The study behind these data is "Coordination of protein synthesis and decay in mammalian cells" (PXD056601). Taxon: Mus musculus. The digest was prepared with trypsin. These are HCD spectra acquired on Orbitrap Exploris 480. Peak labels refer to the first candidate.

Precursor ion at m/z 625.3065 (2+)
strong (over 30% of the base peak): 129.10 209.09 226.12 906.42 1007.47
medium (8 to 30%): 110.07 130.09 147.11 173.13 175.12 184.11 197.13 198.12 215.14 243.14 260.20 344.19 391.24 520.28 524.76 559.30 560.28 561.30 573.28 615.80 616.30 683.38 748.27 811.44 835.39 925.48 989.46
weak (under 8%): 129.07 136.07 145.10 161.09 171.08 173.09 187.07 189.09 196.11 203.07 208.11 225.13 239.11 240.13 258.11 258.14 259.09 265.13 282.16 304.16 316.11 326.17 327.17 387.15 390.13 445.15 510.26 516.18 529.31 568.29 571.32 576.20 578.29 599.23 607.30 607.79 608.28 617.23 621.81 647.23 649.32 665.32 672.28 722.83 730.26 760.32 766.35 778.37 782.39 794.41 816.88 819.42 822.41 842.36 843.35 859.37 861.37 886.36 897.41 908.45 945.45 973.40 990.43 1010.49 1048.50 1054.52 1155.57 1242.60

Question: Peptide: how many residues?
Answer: Number of residues: 11.

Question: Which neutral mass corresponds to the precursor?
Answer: The calculation (m/z − 1.00728) × 2 returns 1248.598 Da.

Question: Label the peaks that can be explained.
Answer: 129.10 (y1-H2O) | 130.09 (y1-NH3) | 147.11 (y1) | 226.12 (b2-NH3) | 243.14 (b2) | 258.11 (AGE internal) | 260.20 (y2) | 316.11 (GEE internal) | 327.17 (b3-NH3) | 344.19 (b3) | 387.15 (AGEE internal) | 390.13 (EEM internal) | 391.24 (y3) | 445.15 (GEEE internal) | 520.28 (y4) | 568.29 (y10++) | 616.30 (p-H2O++) | 649.32 (y5) | 778.37 (y6) | 835.39 (y7) | 842.36 (b8-NH3) | 859.37 (b8) | 906.42 (y8) | 989.46 (y9-H2O) | 1007.47 (y9)

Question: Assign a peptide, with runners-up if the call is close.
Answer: NKTAGEEEMIK [0.99]
Likely co-fragmented peptide: ELTSDSSTENQGPPREK (3+, m/z 625.63): 683.38 (y6) | 811.44 (y7) | 925.48 (y8) | 1054.52 (y9) | 1155.57 (y10) | 1242.60 (y11)